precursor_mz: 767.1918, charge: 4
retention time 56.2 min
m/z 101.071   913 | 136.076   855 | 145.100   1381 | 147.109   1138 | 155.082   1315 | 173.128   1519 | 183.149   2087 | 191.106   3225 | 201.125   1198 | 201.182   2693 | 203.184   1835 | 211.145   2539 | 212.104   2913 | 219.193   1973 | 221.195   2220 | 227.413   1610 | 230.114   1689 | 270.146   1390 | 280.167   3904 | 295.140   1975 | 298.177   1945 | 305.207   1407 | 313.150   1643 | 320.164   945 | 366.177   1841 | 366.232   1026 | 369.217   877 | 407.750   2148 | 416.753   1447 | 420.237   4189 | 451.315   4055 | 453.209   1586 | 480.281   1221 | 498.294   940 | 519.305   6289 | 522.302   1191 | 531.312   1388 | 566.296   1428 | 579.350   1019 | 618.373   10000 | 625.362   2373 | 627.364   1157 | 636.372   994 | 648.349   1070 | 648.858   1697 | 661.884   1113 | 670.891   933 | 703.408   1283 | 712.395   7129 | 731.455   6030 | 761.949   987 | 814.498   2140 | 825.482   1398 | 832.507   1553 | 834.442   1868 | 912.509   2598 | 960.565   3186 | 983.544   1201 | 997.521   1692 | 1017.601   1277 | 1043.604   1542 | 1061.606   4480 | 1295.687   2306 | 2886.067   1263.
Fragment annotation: b3+ 618.373 | y3+ 712.395 | b2+ 519.305 | b4+ 731.455 | b7+ 1061.606 | b1+ 420.237 | y1+ 451.315 | int PLS-H2O 280.167 | b6+ 960.565 | int PGG 212.104 | y5+ 912.509 | int PL 211.145 | y2+ 625.362 | y10+ 1295.687 | b5-H2O+ 814.498 | int PL-CO 183.149 | int PLS 298.177 | int TQ 230.114 | int PGGT 313.150 | b5+ 832.507 | b7-H2O+ 1043.604 | int LS-CO 173.128 | y4+ 825.482 | int PG 155.082 | y6+ 983.544 | int LS 201.125 | y10++ 648.349 | immonium Q 101.071
Top candidate: (+304.21)-DVVLTQTPLSLSVIPGGTASISC(+71.04)K(+304.21)
Confidence in the match: fairly high, 90%
Calculated mass: 3064.7303 Da
Intensity explained: 61%
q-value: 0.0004
Source protein: Ig-like domain-containing protein (A0A452E053)
Protein positions: 1-24

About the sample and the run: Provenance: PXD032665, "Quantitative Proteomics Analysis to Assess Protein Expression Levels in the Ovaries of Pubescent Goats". This one is from Capra hircus. Recorded for this sample: strain: Anhui white goat; material: ovary; itraq mix: prepubertal and pubertal ovaries. The peptides come from proteins digested with trypsin. The data come from Q Exactive HF.